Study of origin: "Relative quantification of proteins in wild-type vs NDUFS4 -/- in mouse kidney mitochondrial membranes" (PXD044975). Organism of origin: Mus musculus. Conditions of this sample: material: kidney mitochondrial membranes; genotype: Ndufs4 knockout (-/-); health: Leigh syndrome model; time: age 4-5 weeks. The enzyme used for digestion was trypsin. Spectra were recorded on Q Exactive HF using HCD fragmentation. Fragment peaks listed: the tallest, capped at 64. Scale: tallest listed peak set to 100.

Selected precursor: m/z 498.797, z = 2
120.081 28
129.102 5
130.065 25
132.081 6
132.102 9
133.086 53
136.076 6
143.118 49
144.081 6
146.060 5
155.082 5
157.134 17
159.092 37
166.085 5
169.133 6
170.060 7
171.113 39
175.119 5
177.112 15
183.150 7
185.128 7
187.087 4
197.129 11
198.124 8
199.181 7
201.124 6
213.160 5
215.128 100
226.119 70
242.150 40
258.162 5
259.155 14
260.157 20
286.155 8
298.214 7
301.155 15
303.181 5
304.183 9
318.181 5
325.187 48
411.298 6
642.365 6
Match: GLAIPQVWL (prob. 98%)
Chemical formula: C49H77N11O11; Theoretical neutral mass: 995.5804 Da; Share of listed intensity explained: 33%; Backbone bonds with an ion: 5 of 8; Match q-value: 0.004; From protein: Succinate dehydrogenase cytochrome b560 subunit, mitochondrial (Sdhc, Q9CZB0); Protein positions: 142-150; Organism: Mus musculus; Measured neutral mass: 995.579 Da; Order not fixed by the main ion series: G1-L2, P5-V7
Ion assignments:
120.081 28 ?
129.102 5 ?
130.065 25 ?
132.081 6 ?
132.102 9 y1
133.086 53 ?
136.076 6 ?
143.118 49 a2
144.081 6 ?
146.060 5 ?
155.082 5 ?
157.134 17 ?
159.092 37 imm W
166.085 5 ?
169.133 6 ?
170.060 7 ?
171.113 39 b2
175.119 5 ?
177.112 15 ?
183.150 7 ?
185.128 7 ?
187.087 4 ?
197.129 11 ?
198.124 8 ?
199.181 7 ?
201.124 6 ?
213.160 5 ?
215.128 100 ?
226.119 70 ?
242.150 40 b3
258.162 5 ?
259.155 14 ?
260.157 20 ?
286.155 8 ?
298.214 7 internal LAI
301.155 15 ?
303.181 5 ?
304.183 9 ?
318.181 5 y2
325.187 48 internal PQV
411.298 6 ?
642.365 6 y5